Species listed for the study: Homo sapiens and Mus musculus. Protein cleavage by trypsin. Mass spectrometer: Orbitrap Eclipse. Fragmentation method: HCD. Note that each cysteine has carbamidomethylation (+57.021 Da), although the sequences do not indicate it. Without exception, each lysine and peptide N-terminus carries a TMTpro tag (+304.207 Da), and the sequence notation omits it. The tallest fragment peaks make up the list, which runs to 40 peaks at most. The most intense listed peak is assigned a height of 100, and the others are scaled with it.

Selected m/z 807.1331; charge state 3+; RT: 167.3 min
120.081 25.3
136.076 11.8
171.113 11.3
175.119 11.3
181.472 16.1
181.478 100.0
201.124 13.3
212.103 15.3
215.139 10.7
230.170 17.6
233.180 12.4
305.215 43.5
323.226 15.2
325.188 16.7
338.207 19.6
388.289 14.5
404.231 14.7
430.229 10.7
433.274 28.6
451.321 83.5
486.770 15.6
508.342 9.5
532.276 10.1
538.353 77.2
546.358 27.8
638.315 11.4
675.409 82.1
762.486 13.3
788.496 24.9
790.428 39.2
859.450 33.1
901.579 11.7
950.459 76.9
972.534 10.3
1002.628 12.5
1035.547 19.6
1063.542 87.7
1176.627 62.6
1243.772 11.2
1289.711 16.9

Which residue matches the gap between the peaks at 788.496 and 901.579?
Taking the difference yields 113.083, in agreement with leucine or isoleucine (L/I), residue mass 113.084.

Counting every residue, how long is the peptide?
It has 15 residues.

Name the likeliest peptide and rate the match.
QLEDCLILQTLLHSK
Match confidence: 0.99

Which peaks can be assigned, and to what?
{"215.139": "internal TL", "305.215": "tag ion", "338.207": "y3^2", "433.274": "b1", "451.321": "y1", "538.353": "y2", "546.358": "b2", "788.496": "y4", "790.428": "b4", "901.579": "y5", "950.459": "b5", "1002.628": "y6", "1035.547": "a6", "1063.542": "b6", "1176.627": "b7", "1243.772": "y8", "1289.711": "b8"}